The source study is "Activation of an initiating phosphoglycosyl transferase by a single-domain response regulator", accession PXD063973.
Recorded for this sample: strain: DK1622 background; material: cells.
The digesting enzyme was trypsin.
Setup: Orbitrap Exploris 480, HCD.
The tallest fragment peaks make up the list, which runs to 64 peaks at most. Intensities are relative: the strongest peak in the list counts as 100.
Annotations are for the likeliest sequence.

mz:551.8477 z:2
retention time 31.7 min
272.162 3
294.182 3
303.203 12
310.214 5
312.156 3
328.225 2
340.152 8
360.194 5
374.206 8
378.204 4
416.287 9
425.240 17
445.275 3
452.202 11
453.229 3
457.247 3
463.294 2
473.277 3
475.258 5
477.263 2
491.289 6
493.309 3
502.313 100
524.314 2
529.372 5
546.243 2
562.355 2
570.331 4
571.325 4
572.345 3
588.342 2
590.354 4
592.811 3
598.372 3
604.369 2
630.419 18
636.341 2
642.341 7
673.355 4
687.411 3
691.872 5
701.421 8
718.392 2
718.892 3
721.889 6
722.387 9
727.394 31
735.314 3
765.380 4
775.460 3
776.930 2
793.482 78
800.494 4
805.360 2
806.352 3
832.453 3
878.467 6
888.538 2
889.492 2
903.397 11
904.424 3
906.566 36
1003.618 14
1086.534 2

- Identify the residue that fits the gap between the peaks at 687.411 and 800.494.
  A difference of 113.083 is observed; it matches leucine or isoleucine (L/I), residue mass 113.084.

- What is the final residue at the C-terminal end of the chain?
  K = lysine.

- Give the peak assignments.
  303.203: y3 +VGK
416.287: y4 +L
529.372: y5 +I
630.419: y6 +T
793.482: y7 +Y
906.566: y8 +I
1003.618: y9 +P
502.313: y9^2
310.214: b3 +VPI
473.277: b4 +Y
687.411: b6 +TI
800.494: b7 +L
445.275: y8-17^2
493.309: y9-18^2
328.225: int(TIL)
360.194: int(IYT-18)
374.206: int(PIY)
378.204: int(IYT)
475.258: int(PIYT)
491.289: int(IYTI)
588.342: int(PIYTI)
701.421: int(PIYTIL)

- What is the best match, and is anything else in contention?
  1) VPIYTILVGK (prob. 0.99)

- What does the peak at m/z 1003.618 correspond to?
  The peak at m/z 1003.618 is assigned to y9, which represents the last 9 residues (PIYTILVGK), charge 1+.

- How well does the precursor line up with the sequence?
  Calc. m/z 551.8472, error +1.0 ppm.

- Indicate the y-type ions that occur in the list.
  y3, y4, y5, y6, y7, y8 and y9.

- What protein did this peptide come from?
  BatA protein (batA, Q1D0M2), residues 222 to 231.